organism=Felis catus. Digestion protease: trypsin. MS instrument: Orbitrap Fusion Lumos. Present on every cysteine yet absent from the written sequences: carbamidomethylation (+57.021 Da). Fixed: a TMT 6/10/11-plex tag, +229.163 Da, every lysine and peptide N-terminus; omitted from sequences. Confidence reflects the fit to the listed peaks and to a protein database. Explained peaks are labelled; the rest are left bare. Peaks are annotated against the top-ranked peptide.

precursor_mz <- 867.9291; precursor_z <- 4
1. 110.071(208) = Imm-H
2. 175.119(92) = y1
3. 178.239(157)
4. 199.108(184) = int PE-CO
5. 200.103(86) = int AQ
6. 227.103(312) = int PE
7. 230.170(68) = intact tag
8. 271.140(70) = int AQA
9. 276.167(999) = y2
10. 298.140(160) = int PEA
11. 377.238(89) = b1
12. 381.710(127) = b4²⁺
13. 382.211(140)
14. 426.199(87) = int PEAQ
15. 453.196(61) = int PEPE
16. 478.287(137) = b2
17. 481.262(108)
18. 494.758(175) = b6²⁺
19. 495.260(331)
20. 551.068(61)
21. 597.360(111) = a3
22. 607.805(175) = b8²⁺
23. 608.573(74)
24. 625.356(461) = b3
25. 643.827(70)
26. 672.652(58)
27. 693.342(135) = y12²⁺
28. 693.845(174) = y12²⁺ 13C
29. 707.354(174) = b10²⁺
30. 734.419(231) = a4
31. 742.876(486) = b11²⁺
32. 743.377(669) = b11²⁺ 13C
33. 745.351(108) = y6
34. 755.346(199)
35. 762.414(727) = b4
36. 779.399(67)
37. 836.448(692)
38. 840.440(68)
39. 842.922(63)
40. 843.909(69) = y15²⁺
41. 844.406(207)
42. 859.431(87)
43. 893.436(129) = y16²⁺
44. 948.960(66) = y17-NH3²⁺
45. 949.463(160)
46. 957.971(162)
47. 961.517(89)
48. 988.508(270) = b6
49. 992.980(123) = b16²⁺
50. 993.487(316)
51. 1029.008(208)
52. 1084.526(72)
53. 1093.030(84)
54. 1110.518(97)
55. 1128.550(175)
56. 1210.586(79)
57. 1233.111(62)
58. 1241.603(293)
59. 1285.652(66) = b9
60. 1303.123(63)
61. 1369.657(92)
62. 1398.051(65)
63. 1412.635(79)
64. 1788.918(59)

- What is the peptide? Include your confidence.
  {"FTFHPEPEAQAAQVSDVPATSQRPEQDTR": "high"}

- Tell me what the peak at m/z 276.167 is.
  The ion observed at m/z 276.167 is y2. It represents the last 2 residues (TR), charge 1+.

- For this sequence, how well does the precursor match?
  That is an error of -1.0 ppm, since the calculated m/z is 867.9300.

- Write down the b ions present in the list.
  b1, b2, b3, b4, b6, b8, b9, b10, b11 and b16.

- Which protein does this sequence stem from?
  Coiled-coil domain-containing protein 22 (CCDC22, A0ABI7W8B4), residues 299 to 327.